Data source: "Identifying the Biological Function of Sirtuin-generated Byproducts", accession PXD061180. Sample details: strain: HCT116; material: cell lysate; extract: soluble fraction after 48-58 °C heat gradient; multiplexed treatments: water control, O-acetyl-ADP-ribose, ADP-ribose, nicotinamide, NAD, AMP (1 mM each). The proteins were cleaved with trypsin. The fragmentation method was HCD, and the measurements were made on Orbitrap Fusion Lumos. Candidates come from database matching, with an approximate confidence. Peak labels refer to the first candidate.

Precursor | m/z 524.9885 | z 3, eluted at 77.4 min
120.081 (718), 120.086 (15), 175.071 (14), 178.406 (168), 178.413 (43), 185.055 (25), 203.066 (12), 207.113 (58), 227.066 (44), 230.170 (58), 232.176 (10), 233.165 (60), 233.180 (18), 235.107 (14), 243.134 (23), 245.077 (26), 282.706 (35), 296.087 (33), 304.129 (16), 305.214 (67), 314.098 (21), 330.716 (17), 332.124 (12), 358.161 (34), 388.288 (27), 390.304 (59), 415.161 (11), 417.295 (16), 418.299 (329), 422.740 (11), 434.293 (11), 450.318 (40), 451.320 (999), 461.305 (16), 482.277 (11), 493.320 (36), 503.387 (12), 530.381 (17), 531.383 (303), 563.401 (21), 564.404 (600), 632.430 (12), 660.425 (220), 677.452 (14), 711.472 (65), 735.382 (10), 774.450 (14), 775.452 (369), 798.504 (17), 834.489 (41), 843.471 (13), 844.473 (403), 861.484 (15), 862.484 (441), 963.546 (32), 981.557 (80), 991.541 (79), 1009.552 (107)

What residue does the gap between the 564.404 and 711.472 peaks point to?
They sit 147.068 apart, and that matches phenylalanine (F) (residue mass 147.068).

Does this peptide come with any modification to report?
Yes, the peptide bears a TMTpro tag on the N-terminus and a TMTpro tag on K8.

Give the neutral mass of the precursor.
Take the m/z, subtract 1.00728, multiply what remains by 3, and you get 1571.944 Da.

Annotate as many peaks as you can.
immonium F 120.081 | internal DS-CO 175.071 | internal DS-H2O 185.055 | internal DS 203.066 | internal SF-CO 207.113 | internal ED-H2O 227.066 | internal SF 235.107 | internal LE 243.134 | internal ED 245.077 | y2++ 282.706 | cleaved tag 305.214 | internal LED 358.161 | a1 390.304 | b1 418.299 | y1-NH3 434.293 | y1 451.320 | a2 503.387 | b2 531.383 | y2 564.404 | a3 632.430 | b3 660.425 | y3 711.472 | b4 775.452 | y4 798.504 | a5 834.489 | b5-H2O 844.473 | b5 862.484 | a6 981.557 | b6-H2O 991.541 | b6 1009.552

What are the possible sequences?
[+304.2071]-ILEDSFLK[+304.2071]
Est. probability: 99%
Competing matches: none in contention

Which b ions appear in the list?
b1, b2, b3, b4, b5 and b6.